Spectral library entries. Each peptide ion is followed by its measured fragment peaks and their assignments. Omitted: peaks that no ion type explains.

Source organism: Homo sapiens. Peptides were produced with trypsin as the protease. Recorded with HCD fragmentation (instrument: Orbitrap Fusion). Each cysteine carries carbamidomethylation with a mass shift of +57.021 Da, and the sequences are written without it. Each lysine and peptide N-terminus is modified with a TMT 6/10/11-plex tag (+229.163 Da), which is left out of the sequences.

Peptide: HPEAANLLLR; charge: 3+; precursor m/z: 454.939
158.092: 63 "y1-NH3", 175.118: 339 "y1", 184.118: 60 "b1(2+)", 186.087: 52 "int(AN)", 199.107: 254 "int(PE-CO)", 199.180: 39 "int(LL-CO)"
200.139: 47 "int(NL-CO)", 227.102: 169 "int(PE)", 227.175: 35 "int(LL)", 228.134: 40 "int(NL)", 230.169: 718 "whole tag", 232.644: 35 "b2(2+)"
257.124: 42 "int(AAN)", 271.174: 93 "y2-NH3", 288.203: 116 "y2", 297.165: 394 "b3(2+)", 298.138: 118 "int(PEA)", 299.171: 44 "int(ANL)"
332.683: 215 "b4(2+)", 339.233: 246 "a1", 341.218: 40 "int(NLL)", 367.228: 1000 "b1", 384.258: 42 "y3-NH3", 401.285: 154 "y3"
425.224: 38 "b6(2+)", 514.369: 122 "y4", 593.323: 75 "b3", 611.381: 42 "y5-NH3", 628.410: 145 "y5", 664.362: 31 "b4"
699.450: 138 "y6", 735.403: 31 "b5", 753.460: 35 "y7-NH3", 770.487: 208 "y7", 881.521: 43 "y8-H2O", 882.511: 36 "y8-NH3"
899.527: 115 "y8"
Estimated confidence: confident, 99%

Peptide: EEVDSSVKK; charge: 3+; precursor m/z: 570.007
230.169: 1000 "whole tag", 331.217: 119 "a1", 359.212: 160 "b1", 367.268: 61 "y2(2+)", 376.275: 287 "y1", 416.802: 66 "y3(2+)"
460.258: 42 "a2", 488.255: 229 "b2", 503.835: 444 "y5(2+)", 561.348: 50 "y6(2+)", 564.335: 45 "precursor-NH3(3+)", 587.324: 66 "b3"
610.883: 54 "y7(2+)", 611.380: 57 "y7(2+) isotope", 666.873: 75 "b8(2+)", 675.405: 102 "y8(2+)", 702.350: 399 "b4", 733.534: 88 "y2"
789.385: 50 "b5", 876.408: 82 "b6", 957.465: 56 "b7-H2O", 975.472: 63 "b7", 1121.681: 45 "y6"
Estimated confidence: confident, 99%

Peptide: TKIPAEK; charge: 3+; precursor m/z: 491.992
230.170: 856 "whole tag", 331.215: 82 "b1", 344.741: 480 "b2(2+)", 376.276: 507 "y1", 401.283: 346 "b3(2+)", 485.329: 73 "b5(2+)"
487.311: 330 "y2-H2O", 505.320: 154 "y2", 549.851: 85 "b6(2+)", 572.379: 81 "y6(2+)", 576.361: 143 "y3", 673.408: 1000 "y4"
688.477: 101 "b2", 786.491: 72 "y5", 801.553: 68 "b3"
Estimated confidence: confident, 99%

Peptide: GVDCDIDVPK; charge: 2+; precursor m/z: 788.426
230.169: 585 "whole tag", 259.199: 30 "a1", 276.065: 23 "int(DC)", 287.190: 131 "b1", 358.263: 116 "a2", 376.274: 190 "y1"
386.260: 126 "b2", 391.092: 25 "int(DCD)", 473.327: 987 "y2", 501.286: 403 "b3", 504.171: 34 "int(DCDI)", 572.395: 317 "y3"
633.316: 26 "a4", 661.319: 44 "b4", 687.419: 86 "y4", 776.342: 419 "b5", 779.412: 40 "precursor-H2O(2+)", 800.500: 81 "y5"
889.427: 93 "b6", 1004.452: 1000 "b7", 1075.551: 119 "y7", 1103.519: 292 "b8", 1190.580: 25 "y8"
Estimated confidence: confident, 99%

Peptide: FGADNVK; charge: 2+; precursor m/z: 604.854
120.081: 64 "imm. F", 230.169: 1000 "whole tag", 244.092: 22 "int(GAD)", 349.243: 85 "a1", 376.276: 355 "y1", 377.238: 87 "b1"
434.259: 54 "b2", 475.343: 79 "y2", 477.303: 43 "a3", 505.302: 61 "b3", 572.356: 28 "y3-NH3", 589.387: 181 "y3"
595.842: 36 "precursor-H2O(2+)", 596.342: 64 "precursor-NH3(2+)", 620.321: 298 "b4", 704.419: 49 "y4", 734.369: 142 "b5", 775.442: 26 "y5"
805.446: 58 "a6", 832.474: 118 "y6", 833.450: 102 "b6"
Estimated confidence: confident, 99%

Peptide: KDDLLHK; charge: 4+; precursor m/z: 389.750
230.169: 215 "whole tag", 251.151: 12 "int(LH)", 257.170: 231 "y2(2+)", 294.219: 15 "b1(2+)", 313.712: 19 "y3(2+)", 351.730: 64 "b2(2+)"
376.274: 409 "y1", 400.242: 11 "b3-H2O(2+)", 409.243: 1000 "b3(2+)", 465.785: 213 "b4(2+)", 513.333: 177 "y2", 522.329: 97 "b5(2+)"
626.420: 16 "y3", 817.480: 17 "b3"
Estimated confidence: confident, 99%